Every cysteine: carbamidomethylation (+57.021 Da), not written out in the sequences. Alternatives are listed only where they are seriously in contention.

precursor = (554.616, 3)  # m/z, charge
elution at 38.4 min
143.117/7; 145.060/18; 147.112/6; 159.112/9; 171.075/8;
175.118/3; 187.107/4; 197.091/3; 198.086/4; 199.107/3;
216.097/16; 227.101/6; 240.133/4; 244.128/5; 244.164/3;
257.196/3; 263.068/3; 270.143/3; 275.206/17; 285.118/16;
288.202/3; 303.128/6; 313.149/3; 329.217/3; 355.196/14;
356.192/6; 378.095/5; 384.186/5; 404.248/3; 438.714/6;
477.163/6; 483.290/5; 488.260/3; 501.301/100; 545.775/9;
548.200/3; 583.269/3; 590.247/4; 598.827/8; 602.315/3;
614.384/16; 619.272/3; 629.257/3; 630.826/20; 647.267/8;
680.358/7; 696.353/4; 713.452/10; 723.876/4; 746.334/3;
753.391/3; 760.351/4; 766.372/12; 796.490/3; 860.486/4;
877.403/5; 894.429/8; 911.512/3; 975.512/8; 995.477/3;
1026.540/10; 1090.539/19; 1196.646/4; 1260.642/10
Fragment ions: 147.11 is y1 +K; 275.21 is y2 +K; 404.25 is y3 +E; 501.30 is y4 +P; 614.38 is y5 +I; 713.45 is y6 +V; 860.49 is y7 +M[Oxidation]; 975.51 is y8 +D; 488.26 is y8^2+; 1090.54 is y9 +D; 545.78 is y9^2+; 602.32 is y10^2+ +I; 1260.64 is y11 +G; 630.83 is y11^2+; 680.36 is y12^2+ +V; 723.88 is y13^2+ +S; 145.06 is b2 +SG; 216.10 is b3 +A; 303.13 is b4 +S; 257.20 is y2-H2O; 483.29 is y4-H2O; 796.49 is y7-CH4SO; 911.51 is y8-CH4SO; 1026.54 is y9-CH4SO; 1196.65 is y11-CH4SO; 598.83 is y11-CH4SO^2+; 198.09 is b3-H2O; 285.12 is b4-H2O; 384.19 is b5-H2O; 159.11 is internal SV-CO; 187.11 is internal SV; 199.11 is internal PE-CO; 227.10 is internal PE; 244.13 is internal SVG; 263.07 is internal DM[Oxidation]; 355.20 is internal PEK; 378.10 is internal DDM[Oxidation]; 477.16 is internal DDM[Oxidation]V
Likeliest peptide: SGASVGIDDM[Oxidation]VIPEKK [0.99]
Modifications: oxidation on M10
Formula: C70H120N18O26S
Calculated mass: 1660.8342 Da
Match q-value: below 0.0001
Precursor neutral mass: 1660.826 Da
Order not fixed by the main ion series: S1-G2

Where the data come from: The peptides come from proteins digested with trypsin. Fragmentation: HCD; instrument: Orbitrap Fusion Lumos.